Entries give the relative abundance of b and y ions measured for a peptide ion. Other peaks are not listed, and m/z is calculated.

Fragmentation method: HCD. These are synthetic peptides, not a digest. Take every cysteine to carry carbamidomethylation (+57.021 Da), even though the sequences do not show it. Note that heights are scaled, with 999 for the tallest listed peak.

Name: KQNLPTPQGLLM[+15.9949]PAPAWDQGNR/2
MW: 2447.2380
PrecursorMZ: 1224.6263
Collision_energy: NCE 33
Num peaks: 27
175.119 132 y1
257.161 98 b2
289.162 49 y2
346.183 115 y3
371.204 83 b3
474.242 890 y4
484.288 524 b4
581.341 74 b5
589.269 164 y5
682.388 414 b6
775.348 117 y6
846.385 76 y7
883.936 137 y16++
907.500 104 b8
943.438 812 y8
982.986 77 y18++
1014.475 88 y9
1077.605 87 b10
1111.528 999 y10
1190.689 130 b11
1258.563 172 y11
1337.725 119 b12
1371.647 103 y12
1505.814 57 b14
1541.753 56 y14
1766.864 164 y16
1964.965 114 y18

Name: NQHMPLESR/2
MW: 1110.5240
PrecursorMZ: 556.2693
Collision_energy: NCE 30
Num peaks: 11
175.119 146 y1
243.109 81 b2
262.151 222 y2
380.168 310 b3
391.194 13 y3
435.219 367 y7++
511.208 118 b4
601.330 999 y5
732.371 482 y6
850.388 21 b7
869.430 401 y7

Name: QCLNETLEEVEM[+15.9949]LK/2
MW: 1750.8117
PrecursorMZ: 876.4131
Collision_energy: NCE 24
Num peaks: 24
147.113 116 y1
260.197 159 y2
289.096 552 b2
402.181 296 b3
407.232 284 y3
516.224 138 b4
536.275 537 y4
635.343 380 y5
645.266 150 b5
675.826 43 y11++
732.369 99 y12++
746.314 86 b6
764.386 512 y6
812.384 127 y13++
859.398 603 b7
893.428 969 y7
1006.513 773 y8
1107.560 999 y9
1117.483 69 b9
1216.551 40 b10
1236.603 409 y10
1345.594 27 b11
1350.646 470 y11
1463.730 358 y12